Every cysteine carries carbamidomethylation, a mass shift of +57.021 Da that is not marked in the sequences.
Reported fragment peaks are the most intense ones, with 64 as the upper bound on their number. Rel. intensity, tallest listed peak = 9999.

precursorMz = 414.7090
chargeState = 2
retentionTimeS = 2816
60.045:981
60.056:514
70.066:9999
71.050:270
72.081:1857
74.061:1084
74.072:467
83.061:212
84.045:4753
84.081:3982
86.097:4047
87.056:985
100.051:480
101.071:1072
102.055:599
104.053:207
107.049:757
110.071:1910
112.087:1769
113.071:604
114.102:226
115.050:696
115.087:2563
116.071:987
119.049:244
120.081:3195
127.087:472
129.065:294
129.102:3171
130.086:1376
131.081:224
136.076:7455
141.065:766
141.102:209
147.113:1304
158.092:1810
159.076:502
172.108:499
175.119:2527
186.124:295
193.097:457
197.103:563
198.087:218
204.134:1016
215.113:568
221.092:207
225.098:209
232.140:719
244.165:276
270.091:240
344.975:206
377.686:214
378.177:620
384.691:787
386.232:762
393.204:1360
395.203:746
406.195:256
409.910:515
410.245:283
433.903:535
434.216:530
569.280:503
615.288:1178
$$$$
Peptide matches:
  GGRYYGR: 80%
Fragment annotation: y1 (175.119), y2 (232.140), y3 (395.203), b2 (115.050), b4 (434.216), y1-NH3 (158.092), y2-NH3 (215.113), y3-NH3 (378.177), y6-NH3²⁺ (377.686), a2 (87.056), precursor-NH3²⁺ (406.195), Imm-R-NH3 (112.087), Imm-Y (136.076)

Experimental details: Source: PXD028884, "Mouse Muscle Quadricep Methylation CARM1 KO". Biological source: Mus musculus. Sample details: material: quadriceps muscle; genotype: CARM1 muscle knockout; extract: monomethyl arginine immunoaffinity enrichment. The peptides result from digestion with trypsin. For these measurements the instrument was Q Exactive HF and fragmentation was done by HCD.